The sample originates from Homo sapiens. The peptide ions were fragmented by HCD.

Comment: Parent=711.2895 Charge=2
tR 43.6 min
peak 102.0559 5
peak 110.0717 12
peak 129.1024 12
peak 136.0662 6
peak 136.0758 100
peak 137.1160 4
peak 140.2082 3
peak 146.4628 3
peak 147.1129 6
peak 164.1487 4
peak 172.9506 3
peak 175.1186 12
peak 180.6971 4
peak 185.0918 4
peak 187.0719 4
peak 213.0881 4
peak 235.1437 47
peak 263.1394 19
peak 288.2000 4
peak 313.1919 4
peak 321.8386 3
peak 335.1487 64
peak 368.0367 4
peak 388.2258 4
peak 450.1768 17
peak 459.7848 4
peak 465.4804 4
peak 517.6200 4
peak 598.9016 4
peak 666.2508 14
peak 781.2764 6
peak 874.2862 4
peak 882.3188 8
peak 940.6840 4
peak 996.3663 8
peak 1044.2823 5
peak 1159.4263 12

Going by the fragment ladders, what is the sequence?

The precursor sits at m/z 711.2895 with charge 2+, so the neutral mass is 1420.564 Da.

From a start of water plus a proton (19.018), the y ions read from the C-terminal end:
y1 175.1186: +156.1008 = R
y2 335.1487: +160.0301 = C(+57.02)
y3 450.1768: +115.0281 = tentatively D
y5 666.2508: +216.0740 = tentatively D + T, or E + S, order unknown
y6 781.2764: +115.0256 = D
y7 882.3188: +101.0424 = T
y8 996.3663: +114.0475 = N
y9 1159.4263: +163.0600 = Y
From the final y ion to the full peptide (MH+): 262.15 = tentatively V + Y, order unknown

That gives {262.15}YNTD{216.0740}{115.0281}C[+57.0215]R; these steps do not settle the rest.

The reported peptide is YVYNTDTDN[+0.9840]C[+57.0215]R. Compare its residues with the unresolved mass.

YV accounts for the 262.15 gap (calc. 262.132).
TD accounts for the 216.0740 gap (calc. 216.075).
N[+0.9840] accounts for the 115.0281 gap (calc. 115.027).
The peptide's calculated mass is 1420.557 Da.

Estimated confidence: 99%
Peak labels: 136.0758 is Y immonium | 175.1186 is y1 | 235.1437 is a2 | 263.1394 is b2 | 335.1487 is y2 | 450.1768 is y3 | 666.2508 is y5 | 781.2764 is y6 | 882.3188 is y7 | 996.3663 is y8 | 1159.4263 is y9